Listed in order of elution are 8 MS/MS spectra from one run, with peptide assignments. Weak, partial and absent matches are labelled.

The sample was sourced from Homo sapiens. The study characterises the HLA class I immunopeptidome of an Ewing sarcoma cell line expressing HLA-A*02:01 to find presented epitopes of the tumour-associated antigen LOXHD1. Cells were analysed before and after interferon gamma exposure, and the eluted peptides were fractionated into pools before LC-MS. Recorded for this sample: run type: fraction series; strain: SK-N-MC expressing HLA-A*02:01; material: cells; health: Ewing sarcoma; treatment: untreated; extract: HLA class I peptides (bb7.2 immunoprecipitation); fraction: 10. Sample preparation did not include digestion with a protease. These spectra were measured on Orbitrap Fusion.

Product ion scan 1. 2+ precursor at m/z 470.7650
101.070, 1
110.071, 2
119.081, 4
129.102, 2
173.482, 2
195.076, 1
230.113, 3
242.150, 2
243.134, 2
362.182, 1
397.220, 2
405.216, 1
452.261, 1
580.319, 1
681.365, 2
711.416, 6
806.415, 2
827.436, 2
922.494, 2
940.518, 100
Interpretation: TQSKVHQL [90%]
Share of listed intensity explained: 87%
Measured neutral mass: 939.515 Da
Interpreted peaks: y3 at 397.220; y6 at 711.416; b2 at 230.113; b6 at 681.365; b7++ at 405.216; y2-H2O at 242.150; y2-NH3 at 243.134; parent at 940.518; imm(Q) at 101.070; imm(H) at 110.071

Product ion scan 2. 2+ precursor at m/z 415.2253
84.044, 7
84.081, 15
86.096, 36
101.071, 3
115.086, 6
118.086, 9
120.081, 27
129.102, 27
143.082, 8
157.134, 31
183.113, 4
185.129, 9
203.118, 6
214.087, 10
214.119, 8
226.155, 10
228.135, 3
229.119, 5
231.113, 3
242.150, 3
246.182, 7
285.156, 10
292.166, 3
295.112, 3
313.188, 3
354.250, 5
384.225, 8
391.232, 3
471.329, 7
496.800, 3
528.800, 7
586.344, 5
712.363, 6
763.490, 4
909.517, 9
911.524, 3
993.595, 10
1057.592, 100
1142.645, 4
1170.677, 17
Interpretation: AAAAVAEQV [90%]
Share of listed intensity explained: 16%
Measured neutral mass: 828.436 Da
Interpreted peaks: y1 at 118.086; b2 at 143.082; b3 at 214.119; b4 at 285.156; b5 at 384.225; b8 at 712.363; y2-H2O at 228.135; y2-NH3 at 229.119; a2 at 115.086; imm(E-H2O) at 84.044; imm(Q) at 101.071

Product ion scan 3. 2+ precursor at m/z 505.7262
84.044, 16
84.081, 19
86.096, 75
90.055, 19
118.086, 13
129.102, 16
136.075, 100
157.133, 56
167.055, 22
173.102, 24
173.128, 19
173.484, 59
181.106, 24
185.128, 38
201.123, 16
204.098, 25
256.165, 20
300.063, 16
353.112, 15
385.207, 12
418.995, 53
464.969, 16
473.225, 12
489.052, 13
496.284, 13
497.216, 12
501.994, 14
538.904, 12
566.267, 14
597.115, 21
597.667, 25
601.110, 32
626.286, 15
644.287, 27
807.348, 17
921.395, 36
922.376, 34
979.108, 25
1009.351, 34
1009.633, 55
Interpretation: ALAEDGSYNA [99%]
Share of listed intensity explained: 44%
Measured neutral mass: 1009.438 Da
Interpreted peaks: y1 at 90.055; y2 at 204.098; b2 at 185.128; b3 at 256.165; b4 at 385.207; b7 at 644.287; b8 at 807.348; b9 at 921.395; y9-NH3 at 922.376; a2 at 157.133; imm(E-H2O) at 84.044; imm(L/I) at 86.096; imm(Y) at 136.075

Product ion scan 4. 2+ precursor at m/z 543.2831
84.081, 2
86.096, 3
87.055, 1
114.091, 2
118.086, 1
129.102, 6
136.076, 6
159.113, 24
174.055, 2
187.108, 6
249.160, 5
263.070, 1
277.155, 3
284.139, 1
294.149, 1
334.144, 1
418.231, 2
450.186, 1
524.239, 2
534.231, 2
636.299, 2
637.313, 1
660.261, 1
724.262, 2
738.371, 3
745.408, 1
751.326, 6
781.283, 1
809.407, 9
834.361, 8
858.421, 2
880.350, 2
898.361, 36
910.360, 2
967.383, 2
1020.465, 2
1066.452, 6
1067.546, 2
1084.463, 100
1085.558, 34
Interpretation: YLATLTEKM[+15.9949] [90%]
Share of listed intensity explained: 23%
Measured neutral mass: 1084.552 Da
Interpreted peaks: y2 at 294.149; y4 at 524.239; y6 at 738.371; y7 at 809.407; b2 at 277.155; y7-CH4SO at 745.408; a2 at 249.160; parent at 1085.558; imm(K-NH3) at 84.081; imm(L/I) at 86.096; imm(Y) at 136.076

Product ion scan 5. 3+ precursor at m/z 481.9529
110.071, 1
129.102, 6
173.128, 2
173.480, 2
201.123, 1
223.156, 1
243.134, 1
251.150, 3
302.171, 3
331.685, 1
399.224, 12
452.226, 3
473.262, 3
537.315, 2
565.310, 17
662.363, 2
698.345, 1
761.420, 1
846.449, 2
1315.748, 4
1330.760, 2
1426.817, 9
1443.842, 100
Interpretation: KSLEIEEKINKI [60%]; else SLVAKRKHASFLS [5%]; else something else [35%]
Measured neutral mass: 1442.837 Da
Interpreted peaks, taking the likeliest candidate: y11 at 1315.748; parent at 1443.842
Likely interfering peptide: HLSNIPPSV/2 at m/z 482.27, with b2 at 251.150; y3 at 302.171; y4 at 399.224; b4 at 452.226; b5 at 565.310; b6 at 662.363; b8 at 846.449

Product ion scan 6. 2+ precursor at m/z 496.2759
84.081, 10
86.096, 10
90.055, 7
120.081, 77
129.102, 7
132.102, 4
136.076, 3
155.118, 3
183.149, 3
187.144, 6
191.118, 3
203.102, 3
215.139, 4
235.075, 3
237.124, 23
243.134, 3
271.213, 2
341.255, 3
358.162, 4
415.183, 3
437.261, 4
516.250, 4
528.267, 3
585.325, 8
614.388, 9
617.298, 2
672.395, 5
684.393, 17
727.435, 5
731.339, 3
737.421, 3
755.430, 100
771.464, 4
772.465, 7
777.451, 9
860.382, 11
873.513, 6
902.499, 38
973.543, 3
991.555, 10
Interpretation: KVIEDVAFA [99%]
Share of listed intensity explained: 73%
Measured neutral mass: 990.537 Da
Interpreted peaks: y1 at 90.055; y2 at 237.124; b3 at 341.255; b5 at 585.325; b6 at 684.393; b7 at 755.430; b8 at 902.499; b7-H2O at 737.421; a7 at 727.435; internal-IE-CO at 215.139; internal-IE at 243.134; internal-IED at 358.162; internal-EDVA at 415.183; imm(K-NH3) at 84.081; imm(L/I) at 86.096; imm(F) at 120.081
Likely interfering peptide: SM[+15.9949]APLTNEI/2 at m/z 496.24, with y1 at 132.102; b2 at 235.075; b5 at 516.250; b6 at 617.298; b7 at 731.339; b8 at 860.382

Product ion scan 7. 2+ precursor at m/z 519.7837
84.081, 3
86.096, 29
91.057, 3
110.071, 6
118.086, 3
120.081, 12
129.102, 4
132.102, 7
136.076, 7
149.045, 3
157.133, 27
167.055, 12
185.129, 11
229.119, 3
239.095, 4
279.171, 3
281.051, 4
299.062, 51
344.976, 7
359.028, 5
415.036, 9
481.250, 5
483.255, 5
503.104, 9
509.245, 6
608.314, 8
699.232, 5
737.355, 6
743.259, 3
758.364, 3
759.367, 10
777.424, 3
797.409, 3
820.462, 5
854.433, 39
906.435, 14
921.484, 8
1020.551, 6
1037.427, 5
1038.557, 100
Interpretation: ALGSNLHVEV [90%]
Share of listed intensity explained: 51%
Measured neutral mass: 1037.553 Da
Interpreted peaks: y1 at 118.086; y4 at 483.255; y7 at 797.409; y8 at 854.433; b2 at 185.129; b9 at 921.484; y2-H2O at 229.119; a2 at 157.133; parent at 1038.557; imm(L/I) at 86.096; imm(H) at 110.071

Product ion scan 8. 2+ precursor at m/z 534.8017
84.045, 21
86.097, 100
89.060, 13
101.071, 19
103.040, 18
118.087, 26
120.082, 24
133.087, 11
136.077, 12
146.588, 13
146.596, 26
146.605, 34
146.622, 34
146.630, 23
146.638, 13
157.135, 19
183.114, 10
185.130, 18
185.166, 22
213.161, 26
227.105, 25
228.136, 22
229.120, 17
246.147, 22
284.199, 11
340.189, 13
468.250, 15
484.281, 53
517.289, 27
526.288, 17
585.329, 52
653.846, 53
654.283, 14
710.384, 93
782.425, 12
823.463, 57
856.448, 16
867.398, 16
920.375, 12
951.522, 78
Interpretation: VLAAEPELQV [99%]
Share of listed intensity explained: 67%
Measured neutral mass: 1067.589 Da
Interpreted peaks: y1 at 118.087; y2 at 246.147; y5 at 585.329; y8 at 856.448; b2 at 213.161; b3 at 284.199; b5 at 484.281; b7 at 710.384; b8 at 823.463; b9 at 951.522; y2-H2O at 228.136; y2-NH3 at 229.120; a2 at 185.166; parent-NH3++ at 526.288; internal-LA-CO at 157.135; internal-LA at 185.130; internal-EP at 227.105; internal-PEL at 340.189; internal-PELQ at 468.250; imm(E-H2O) at 84.045; imm(L/I) at 86.097; imm(Q) at 101.071